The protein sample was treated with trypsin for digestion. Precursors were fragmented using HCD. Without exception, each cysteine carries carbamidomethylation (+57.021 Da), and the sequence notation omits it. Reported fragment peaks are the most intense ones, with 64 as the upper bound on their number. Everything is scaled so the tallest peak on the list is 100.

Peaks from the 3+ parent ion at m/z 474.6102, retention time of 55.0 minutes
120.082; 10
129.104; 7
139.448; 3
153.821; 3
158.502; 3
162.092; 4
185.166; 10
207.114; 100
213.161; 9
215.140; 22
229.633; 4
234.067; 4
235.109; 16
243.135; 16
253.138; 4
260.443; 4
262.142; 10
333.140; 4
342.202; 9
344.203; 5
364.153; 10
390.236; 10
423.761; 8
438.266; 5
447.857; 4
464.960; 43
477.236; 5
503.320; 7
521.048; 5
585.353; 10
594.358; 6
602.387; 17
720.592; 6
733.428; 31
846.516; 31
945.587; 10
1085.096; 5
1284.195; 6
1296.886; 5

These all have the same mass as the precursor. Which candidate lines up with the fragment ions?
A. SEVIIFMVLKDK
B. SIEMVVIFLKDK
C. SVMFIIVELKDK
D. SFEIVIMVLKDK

The answer is D. Matching b and y ions: 5 for A, 3 for B, 3 for C and 12 for D.

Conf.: 99%
Annotated peaks: Imm-F (120.08); y1-H2O (129.10); int IV-CO (185.17); a2 (207.11); int IV (213.16); int EI-CO (215.14); b2 (235.11); int EI (243.14); y2 (262.14); int EIV (342.20); int VIM (344.20); b3 (364.15); y3 (390.24); y7^2 (423.76); b4 (477.24); y4 (503.32); y10^2 (594.36); y5 (602.39); y6 (733.43); y7 (846.52); y8 (945.59)